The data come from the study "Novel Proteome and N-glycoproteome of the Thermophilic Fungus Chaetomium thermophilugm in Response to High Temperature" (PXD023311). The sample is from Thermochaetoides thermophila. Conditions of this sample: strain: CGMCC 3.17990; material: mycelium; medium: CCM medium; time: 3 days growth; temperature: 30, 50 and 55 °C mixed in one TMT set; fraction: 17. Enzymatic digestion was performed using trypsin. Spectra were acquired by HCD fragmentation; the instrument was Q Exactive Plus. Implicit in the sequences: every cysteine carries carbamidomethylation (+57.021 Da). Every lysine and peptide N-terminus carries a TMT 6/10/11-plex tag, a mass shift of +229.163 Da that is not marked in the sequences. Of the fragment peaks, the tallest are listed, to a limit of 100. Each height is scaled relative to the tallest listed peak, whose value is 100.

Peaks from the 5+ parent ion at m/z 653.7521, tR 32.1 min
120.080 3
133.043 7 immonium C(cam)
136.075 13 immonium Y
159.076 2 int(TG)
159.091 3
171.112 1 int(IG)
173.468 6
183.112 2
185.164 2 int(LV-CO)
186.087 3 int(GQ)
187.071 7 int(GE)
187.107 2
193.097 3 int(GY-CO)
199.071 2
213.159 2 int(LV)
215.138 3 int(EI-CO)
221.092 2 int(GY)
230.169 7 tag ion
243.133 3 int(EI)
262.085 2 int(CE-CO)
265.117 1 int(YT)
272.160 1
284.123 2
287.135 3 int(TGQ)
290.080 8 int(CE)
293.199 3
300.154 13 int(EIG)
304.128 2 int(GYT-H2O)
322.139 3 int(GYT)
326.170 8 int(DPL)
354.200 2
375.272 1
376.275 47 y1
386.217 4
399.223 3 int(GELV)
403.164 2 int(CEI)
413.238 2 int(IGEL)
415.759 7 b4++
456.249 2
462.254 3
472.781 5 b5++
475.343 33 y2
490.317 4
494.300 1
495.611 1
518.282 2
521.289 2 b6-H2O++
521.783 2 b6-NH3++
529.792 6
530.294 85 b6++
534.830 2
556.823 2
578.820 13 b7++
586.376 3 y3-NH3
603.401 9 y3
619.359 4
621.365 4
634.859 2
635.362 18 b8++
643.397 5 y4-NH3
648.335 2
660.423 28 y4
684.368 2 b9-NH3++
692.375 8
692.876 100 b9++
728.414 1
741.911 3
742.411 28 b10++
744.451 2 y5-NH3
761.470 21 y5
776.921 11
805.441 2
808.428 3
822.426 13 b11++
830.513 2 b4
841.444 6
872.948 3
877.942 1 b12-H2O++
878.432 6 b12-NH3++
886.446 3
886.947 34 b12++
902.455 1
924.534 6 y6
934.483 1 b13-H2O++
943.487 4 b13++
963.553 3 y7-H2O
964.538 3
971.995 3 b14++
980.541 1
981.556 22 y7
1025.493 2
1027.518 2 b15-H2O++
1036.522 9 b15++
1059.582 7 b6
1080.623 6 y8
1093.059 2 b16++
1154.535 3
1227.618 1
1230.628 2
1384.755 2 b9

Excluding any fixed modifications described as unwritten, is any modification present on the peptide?
The answer is no.

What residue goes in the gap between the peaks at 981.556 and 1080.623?
Delta = 99.067; match: valine (V) (residue mass 99.068).

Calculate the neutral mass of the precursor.
(m/z − 1.00728) × 5 = 3263.724 Da.

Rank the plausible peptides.
AKGDNDPLDVCEIGELVGYTGQVK (secure, 99%)
Looks chimeric with: TMWTEFEWENK, charge 3, m/z 653.66; its peaks: y2 490.317 | y3 619.359 | b3 648.335 | y4 805.441 | b6 1025.493 | b7 1154.535